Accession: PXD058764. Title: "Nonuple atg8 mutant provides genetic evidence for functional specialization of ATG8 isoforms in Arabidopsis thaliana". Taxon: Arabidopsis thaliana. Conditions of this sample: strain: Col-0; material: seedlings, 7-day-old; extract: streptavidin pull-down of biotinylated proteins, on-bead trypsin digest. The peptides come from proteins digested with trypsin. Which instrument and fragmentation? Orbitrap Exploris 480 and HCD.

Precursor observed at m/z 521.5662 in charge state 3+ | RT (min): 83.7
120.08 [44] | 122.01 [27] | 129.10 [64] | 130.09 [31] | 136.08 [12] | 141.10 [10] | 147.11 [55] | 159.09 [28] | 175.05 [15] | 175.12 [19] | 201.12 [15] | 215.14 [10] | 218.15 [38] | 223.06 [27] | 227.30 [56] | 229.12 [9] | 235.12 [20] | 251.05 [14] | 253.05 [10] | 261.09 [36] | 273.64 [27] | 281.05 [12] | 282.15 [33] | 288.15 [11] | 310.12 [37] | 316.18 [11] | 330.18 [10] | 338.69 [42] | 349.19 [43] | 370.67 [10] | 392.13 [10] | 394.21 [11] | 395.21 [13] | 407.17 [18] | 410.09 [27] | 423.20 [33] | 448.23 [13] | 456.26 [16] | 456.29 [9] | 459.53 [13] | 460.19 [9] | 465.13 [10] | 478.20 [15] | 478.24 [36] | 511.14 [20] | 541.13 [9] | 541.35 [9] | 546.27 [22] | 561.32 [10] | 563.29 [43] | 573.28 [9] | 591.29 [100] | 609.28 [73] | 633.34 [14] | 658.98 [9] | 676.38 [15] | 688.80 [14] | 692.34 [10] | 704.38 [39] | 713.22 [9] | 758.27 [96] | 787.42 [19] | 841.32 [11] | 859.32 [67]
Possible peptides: {"APHGDLLTC[+45.9877]MEMAK": "99%"}
Modifications: methylthio (MMTS) blocking on C9
Elemental formula: C64H107N17O20S4
Precursor error: +0.4 ppm
Bonds covered: 7 of 13
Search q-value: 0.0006
Observed mass: 1561.677 Da
Peaks accounted for: {"129.10": "y1-H2O", "130.09": "y1-NH3", "141.10": "a2", "147.11": "y1", "201.12": "y2-NH3", "215.14": "LT internal", "218.15": "y2", "223.06": "TC[+45.9877]-CO internal", "229.12": "DL internal", "235.12": "PH internal", "251.05": "TC[+45.9877] internal", "253.05": "C[+45.9877]M-CO internal", "261.09": "ME internal", "281.05": "C[+45.9877]M internal", "288.15": "b3-H2O", "310.12": "HGD internal", "349.19": "y3", "392.13": "MEM internal", "394.21": "b8-H2O++", "407.17": "PHGD internal", "410.09": "C[+45.9877]ME internal", "423.20": "HGDL internal", "460.19": "b5-H2O", "511.14": "TC[+45.9877]ME internal", "541.13": "C[+45.9877]MEM internal", "563.29": "a6", "573.28": "b6-H2O", "591.29": "b6", "609.28": "y5", "633.34": "PHGDLL internal", "676.38": "a7", "688.80": "y12-H2O++", "704.38": "b7", "758.27": "y6", "787.42": "b8-H2O", "841.32": "y7-H2O", "859.32": "y7"}